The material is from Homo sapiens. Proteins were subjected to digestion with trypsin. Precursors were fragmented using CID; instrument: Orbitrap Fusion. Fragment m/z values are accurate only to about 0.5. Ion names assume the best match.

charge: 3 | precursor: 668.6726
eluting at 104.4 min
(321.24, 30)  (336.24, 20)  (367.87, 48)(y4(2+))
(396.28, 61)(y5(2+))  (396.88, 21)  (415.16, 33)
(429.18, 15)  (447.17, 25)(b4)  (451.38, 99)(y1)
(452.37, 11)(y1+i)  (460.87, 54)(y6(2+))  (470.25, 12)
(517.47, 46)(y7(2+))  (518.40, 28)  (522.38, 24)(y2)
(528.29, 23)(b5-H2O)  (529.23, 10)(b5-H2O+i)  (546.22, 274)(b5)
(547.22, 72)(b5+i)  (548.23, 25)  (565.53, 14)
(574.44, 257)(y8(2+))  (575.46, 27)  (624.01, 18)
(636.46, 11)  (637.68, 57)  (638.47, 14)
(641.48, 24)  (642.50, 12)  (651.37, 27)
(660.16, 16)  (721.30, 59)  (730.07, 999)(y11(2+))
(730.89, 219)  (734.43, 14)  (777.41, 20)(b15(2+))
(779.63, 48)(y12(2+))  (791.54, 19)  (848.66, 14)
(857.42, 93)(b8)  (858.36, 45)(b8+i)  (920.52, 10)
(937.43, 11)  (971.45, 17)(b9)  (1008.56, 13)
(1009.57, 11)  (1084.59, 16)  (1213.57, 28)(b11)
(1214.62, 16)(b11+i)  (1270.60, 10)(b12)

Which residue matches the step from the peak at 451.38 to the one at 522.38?
A difference of 71.00 is observed; it matches alanine (A), residue mass 71.04.

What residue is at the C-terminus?
K, lysine.

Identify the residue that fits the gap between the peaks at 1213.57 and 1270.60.
The observed gap, 57.03, agrees with the residue mass of glycine (G), 57.02.

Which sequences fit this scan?
MDAEVPDVNIEGPDAK[+304.2071] (99%)

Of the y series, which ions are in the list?
y1, y2, y4, y5, y6, y7, y8, y11 and y12.